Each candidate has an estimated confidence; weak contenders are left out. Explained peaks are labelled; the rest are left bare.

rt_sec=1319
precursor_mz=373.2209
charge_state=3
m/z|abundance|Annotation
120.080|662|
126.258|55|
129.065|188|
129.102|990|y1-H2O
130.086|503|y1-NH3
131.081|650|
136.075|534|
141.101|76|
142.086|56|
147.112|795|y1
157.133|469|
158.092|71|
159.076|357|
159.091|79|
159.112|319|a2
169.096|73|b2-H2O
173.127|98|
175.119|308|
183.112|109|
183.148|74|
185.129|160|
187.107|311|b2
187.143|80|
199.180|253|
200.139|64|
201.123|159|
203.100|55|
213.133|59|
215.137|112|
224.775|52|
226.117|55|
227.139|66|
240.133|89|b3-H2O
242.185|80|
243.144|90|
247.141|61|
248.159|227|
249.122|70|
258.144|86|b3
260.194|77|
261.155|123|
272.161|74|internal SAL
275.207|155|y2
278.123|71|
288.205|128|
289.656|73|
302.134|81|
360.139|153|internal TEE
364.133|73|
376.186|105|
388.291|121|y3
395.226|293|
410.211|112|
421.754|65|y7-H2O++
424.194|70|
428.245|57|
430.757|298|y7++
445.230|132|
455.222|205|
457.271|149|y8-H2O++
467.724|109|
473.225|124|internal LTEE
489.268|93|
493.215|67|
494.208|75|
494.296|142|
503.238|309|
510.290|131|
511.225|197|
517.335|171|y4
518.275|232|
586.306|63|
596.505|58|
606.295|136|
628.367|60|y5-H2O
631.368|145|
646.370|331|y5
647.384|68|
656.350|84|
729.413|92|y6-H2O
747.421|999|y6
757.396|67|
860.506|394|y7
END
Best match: VSALTEELKK
Posterior probability: 0.99
PTMs: none; Calculated mass: 1116.6390 Da; Bonds covered: 8 of 9; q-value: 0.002; Protein: LIN-65L (lin-65, Q95XN0); Protein positions: 357-366; Protein's organism: Caenorhabditis elegans; Residues the ladder does not order: V1-S2

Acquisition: Sample from Caenorhabditis elegans. The sample: material: embryos; treatment: heat stress (26 °C); extract: GFP-Trap immunoprecipitation. enzyme=trypsin. MS2 spectra: HCD, acquired on Orbitrap Exploris 480.